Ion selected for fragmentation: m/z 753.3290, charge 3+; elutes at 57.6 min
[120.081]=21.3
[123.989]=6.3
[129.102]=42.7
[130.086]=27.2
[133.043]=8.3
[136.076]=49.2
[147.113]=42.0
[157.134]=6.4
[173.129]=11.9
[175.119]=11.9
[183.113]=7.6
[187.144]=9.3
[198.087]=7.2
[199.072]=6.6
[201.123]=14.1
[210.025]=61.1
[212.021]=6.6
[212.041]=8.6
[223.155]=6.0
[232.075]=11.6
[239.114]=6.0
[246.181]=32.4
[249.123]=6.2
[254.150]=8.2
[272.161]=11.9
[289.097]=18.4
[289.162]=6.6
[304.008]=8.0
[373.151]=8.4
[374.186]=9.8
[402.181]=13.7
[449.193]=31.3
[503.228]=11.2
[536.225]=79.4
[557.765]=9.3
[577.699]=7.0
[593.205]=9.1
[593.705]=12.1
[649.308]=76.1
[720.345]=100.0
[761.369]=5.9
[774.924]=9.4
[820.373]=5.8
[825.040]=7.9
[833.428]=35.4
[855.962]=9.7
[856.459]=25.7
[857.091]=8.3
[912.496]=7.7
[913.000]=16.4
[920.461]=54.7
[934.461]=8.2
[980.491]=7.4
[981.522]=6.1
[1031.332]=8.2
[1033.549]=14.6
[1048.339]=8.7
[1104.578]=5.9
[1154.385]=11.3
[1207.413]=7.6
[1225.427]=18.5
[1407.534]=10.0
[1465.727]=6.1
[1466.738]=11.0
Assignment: AC[Carbamidomethyl]GLTSDC[Carbamidomethyl]C[Carbamidomethyl]EALSLALSC[Carbamidomethyl]NR
Confidence in the match: 99%
Modified residues: carbamidomethylation on C2, carbamidomethylation on C8, carbamidomethylation on C9 and carbamidomethylation on C18
Formula: C87H148N28O34S4
Calculated mass: 2256.9596 Da
Matched intensity: 52%
From protein: NACHT, LRR and PYD domains-containing protein 5 (NLRP5, P59047)
Position in protein: 1103-1122
Taxon: Homo sapiens
Residues the ladder does not order: A1-C2, S6-E10
Labelled peaks:
720.345,y6
536.225,y4
649.308,y5
920.461,y8
833.428,y7
449.193,y3
1225.427,b11
289.097,b3
1033.549,y9
201.123,LS internal
402.181,b4
175.119,y1
272.161,GLT internal
173.129,LS-CO internal
232.075,b2
1154.385,b10
503.228,b5
1407.534,b13-H2O
374.186,a4
133.043,imm C(cam)
254.150,GLT-H2O internal
1207.413,b11-H2O
183.113,LS-H2O internal
289.162,y2
1104.578,y10

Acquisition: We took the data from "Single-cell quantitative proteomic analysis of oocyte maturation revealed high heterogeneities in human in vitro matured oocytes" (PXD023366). Organism(s): Homo sapiens. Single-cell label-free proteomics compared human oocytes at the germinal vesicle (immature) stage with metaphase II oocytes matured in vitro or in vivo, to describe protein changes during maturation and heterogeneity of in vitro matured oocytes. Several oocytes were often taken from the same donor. Sample details: material: oocyte (single cell); time: metaphase II; treatment: in vivo maturation. Proteins were digested with trypsin. The measurements used Q Exactive HF as the mass spectrometer and HCD for fragmentation.